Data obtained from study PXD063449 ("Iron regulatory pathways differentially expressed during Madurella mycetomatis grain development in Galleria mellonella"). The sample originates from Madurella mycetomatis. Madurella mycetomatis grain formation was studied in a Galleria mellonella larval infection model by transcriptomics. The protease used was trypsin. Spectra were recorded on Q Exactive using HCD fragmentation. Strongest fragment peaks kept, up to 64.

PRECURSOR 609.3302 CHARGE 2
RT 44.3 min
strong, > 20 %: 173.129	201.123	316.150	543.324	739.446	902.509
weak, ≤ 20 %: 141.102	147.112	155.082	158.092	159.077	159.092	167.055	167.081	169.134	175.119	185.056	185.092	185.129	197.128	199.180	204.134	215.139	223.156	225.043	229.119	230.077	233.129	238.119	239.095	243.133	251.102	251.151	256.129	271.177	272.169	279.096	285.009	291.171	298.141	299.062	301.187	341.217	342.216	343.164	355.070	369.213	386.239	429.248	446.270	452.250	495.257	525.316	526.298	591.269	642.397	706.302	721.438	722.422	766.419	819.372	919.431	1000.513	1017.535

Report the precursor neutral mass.
A neutral mass of 1216.646 Da follows from (m/z − 1.00728) × 2.

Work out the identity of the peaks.
175.12 is y1 | 446.27 is y4 | 543.32 is y5 | 272.17 is y5++ | 642.40 is y6 | 739.45 is y7 | 902.51 is y8 | 1017.54 is y9 | 201.12 is b2 | 316.15 is b3 | 158.09 is y1-NH3 | 271.18 is y2-NH3 | 342.22 is y3-NH3 | 429.25 is y4-NH3 | 525.32 is y5-H2O | 526.30 is y5-NH3 | 721.44 is y7-H2O | 722.42 is y7-NH3 | 1000.51 is y9-NH3 | 298.14 is b3-H2O | 173.13 is a2 | 159.08 is SA internal | 167.08 is PS-H2O internal | 169.13 is PV-CO internal | 185.09 is PS internal | 185.13 is AI internal | 197.13 is PV internal | 229.12 is ID internal | 238.12 is PSA-H2O internal | 251.10 is DY-CO internal | 256.13 is PSA internal | 279.10 is DY internal | 369.21 is PSAI internal | 452.25 is PVPSA internal

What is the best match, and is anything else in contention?
  SIDYPVPSAIR (very strong, 99%)

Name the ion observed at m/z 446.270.
The peak at m/z 446.270 belongs to y4, i.e. the last 4 residues (SAIR), charge 1+.